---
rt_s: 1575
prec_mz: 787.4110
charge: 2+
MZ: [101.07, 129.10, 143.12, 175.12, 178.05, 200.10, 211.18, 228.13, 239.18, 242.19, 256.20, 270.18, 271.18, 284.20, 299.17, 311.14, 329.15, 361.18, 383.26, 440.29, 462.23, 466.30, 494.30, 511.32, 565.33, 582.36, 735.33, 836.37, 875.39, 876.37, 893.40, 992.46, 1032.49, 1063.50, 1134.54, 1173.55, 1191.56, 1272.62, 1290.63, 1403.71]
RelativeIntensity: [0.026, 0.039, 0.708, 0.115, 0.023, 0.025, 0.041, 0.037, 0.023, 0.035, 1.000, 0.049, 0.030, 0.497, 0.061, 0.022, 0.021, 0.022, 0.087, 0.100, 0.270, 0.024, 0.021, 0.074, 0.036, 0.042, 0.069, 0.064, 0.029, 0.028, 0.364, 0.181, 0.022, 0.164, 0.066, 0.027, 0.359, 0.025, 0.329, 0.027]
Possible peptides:
- [+57.0215]-LLVGAAVGTGTDTGER (prob. 70%)
Marked peaks: 143.12 [a1]; 175.12 [y1]; 200.10 [int. GAA]; 228.13 [int. VGA]; 256.20 [a2]; 270.18 [int. LVG]; 284.20 [b2]; 299.17 [int. VGAA]; 361.18 [y3]; 383.26 [b3]; 440.29 [b4]; 462.23 [y4]; 511.32 [b5]; 582.36 [b6]; 735.33 [y7]; 836.37 [y8]; 875.39 [y9-H2O]; 876.37 [y9-NH3]; 893.40 [y9]; 992.46 [y10]; 1063.50 [y11]; 1134.54 [y12]; 1173.55 [y13-H2O]; 1191.56 [y13]; 1272.62 [y14-H2O]; 1290.63 [y14]; 1403.71 [y15]

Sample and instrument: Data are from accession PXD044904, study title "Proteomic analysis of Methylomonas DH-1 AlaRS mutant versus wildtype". Species of origin: Methylomonas sp. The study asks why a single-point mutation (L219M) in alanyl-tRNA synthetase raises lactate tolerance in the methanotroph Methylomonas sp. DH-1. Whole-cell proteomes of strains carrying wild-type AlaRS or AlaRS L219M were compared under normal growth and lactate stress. Sample conditions: strain: DH-1; material: cells; medium: nitrate mineral salts medium with 20% methane. Digested with trypsin. The mass spectrometer used was Q Exactive Plus, with HCD as the fragmentation method.